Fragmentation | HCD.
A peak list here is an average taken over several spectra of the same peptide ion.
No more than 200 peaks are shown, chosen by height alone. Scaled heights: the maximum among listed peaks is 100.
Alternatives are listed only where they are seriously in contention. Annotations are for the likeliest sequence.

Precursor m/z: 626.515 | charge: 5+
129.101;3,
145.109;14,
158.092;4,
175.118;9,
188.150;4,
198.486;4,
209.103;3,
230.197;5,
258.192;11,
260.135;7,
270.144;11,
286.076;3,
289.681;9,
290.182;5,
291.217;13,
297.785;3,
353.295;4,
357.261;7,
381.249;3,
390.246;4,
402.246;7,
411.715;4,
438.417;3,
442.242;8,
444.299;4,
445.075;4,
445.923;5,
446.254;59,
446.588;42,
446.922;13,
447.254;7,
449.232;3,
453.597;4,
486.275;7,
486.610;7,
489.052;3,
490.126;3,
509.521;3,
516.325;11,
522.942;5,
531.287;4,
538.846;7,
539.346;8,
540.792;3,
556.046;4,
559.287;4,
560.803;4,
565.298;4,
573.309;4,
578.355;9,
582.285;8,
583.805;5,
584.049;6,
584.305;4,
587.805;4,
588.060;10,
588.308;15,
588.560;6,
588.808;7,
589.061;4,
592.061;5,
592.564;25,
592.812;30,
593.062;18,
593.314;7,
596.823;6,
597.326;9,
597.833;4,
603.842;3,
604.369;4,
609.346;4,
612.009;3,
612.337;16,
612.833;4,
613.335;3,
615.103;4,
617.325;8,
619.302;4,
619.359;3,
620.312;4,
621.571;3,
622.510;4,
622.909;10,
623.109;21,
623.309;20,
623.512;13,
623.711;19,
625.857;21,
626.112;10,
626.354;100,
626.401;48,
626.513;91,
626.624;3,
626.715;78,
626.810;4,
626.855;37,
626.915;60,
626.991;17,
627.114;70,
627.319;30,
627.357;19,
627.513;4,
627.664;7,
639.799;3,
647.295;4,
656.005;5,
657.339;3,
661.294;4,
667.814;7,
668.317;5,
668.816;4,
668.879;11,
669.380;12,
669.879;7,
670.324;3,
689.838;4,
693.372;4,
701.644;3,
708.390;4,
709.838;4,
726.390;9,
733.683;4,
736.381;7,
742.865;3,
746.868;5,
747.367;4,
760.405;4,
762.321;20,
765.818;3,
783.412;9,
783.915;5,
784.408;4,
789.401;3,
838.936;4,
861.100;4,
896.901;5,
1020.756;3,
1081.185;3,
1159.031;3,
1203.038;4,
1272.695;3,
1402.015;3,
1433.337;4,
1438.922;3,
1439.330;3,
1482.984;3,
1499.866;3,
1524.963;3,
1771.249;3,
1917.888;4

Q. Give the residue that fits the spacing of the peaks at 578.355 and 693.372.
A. Taking the difference yields 115.017, in agreement with aspartate (D), residue mass 115.027.

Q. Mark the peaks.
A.
m/z 175.118: y1
m/z 578.355: y3
m/z 289.681: y3++
m/z 693.372: y4
m/z 411.715: y5++
m/z 612.337: y7++
m/z 668.879: y8++
m/z 446.254: y8+++
m/z 726.390: y9++
m/z 783.412: y10++
m/z 565.298: y11+++
m/z 656.005: y14+++
m/z 260.135: b1
m/z 647.295: b4
m/z 762.321: b5
m/z 582.285: b7++
m/z 667.814: b9++
m/z 896.901: b13++
m/z 158.092: y1-NH3
m/z 838.936: y11-NH3++
m/z 619.302: a4
m/z 622.909: parent-H2O^5
m/z 623.109: parent-NH3^5
m/z 626.513: parent^5
m/z 531.287: int(K(itraq4)EE)
m/z 573.309: int(EK(itraq4)GN)
m/z 145.109: intact tag
m/z 290.182: y3++ iso1
m/z 446.588: y8+++ iso1
m/z 446.922: y8+++ iso2
m/z 447.254: y8+++ iso3
m/z 612.833: y7++ iso1
m/z 613.335: y7++ iso2
m/z 623.309: parent-NH3^5 iso1
m/z 623.512: parent-NH3^5 iso2
m/z 623.711: parent-NH3^5 iso3
m/z 626.715: parent^5 iso1
m/z 626.915: parent^5 iso2
m/z 627.114: parent^5 iso3
m/z 668.317: b9++ iso1
m/z 668.816: b9++ iso2
m/z 669.380: y8++ iso1
m/z 669.879: y8++ iso2
m/z 783.915: y10++ iso1
m/z 784.408: y10++ iso2

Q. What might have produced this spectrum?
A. (itraq4)-DIC(cam)NDEK(itraq4)GNTQNDIK(itraq4)EEDK(itraq4)MR [very high, 99%]

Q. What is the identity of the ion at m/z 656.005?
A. What appears at m/z 656.005 is y14+++, namely the last 14 residues (GNTQNDIKEEDKMR), charge 3+.